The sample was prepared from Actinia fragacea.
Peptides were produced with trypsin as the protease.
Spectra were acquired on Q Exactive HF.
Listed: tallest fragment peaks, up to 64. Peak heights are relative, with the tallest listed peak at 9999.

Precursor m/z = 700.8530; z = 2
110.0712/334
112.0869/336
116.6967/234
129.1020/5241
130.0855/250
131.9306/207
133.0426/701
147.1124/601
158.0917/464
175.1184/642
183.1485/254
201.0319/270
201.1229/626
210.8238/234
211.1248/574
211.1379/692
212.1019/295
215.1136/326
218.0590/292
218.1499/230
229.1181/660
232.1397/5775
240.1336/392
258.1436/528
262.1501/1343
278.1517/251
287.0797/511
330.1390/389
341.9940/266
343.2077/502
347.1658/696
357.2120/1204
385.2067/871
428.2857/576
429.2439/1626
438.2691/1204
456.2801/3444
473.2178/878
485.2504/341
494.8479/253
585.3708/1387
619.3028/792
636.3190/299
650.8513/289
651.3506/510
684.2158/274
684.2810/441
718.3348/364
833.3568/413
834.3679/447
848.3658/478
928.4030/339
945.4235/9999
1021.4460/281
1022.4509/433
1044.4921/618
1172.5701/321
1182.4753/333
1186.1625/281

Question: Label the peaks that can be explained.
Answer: y1 +R = 175.1184; y2 +S = 262.1501; y5 +IED = 619.3028; y8 +GGD = 848.3658; y9 +P = 945.4235; y9++ = 473.2178; y10 +V = 1044.4921; b2 +VE = 229.1181; b3 +K = 357.2120; b4 +V = 456.2801; y1-NH3 = 158.0917; y9-NH3 = 928.4030; b4-H2O = 438.2691; a2 = 201.1229; a4 = 428.2857; PGG internal = 212.1019; EK-H2O internal = 240.1336; EK internal = 258.1436; imm(R-NH3) = 112.0869

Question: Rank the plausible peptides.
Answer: VEKVPGGDIEDSR
How sure: very high

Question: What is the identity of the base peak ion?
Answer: It is y9 at m/z 945.4235: the last 9 residues (PGGDIEDSR), charge 1+.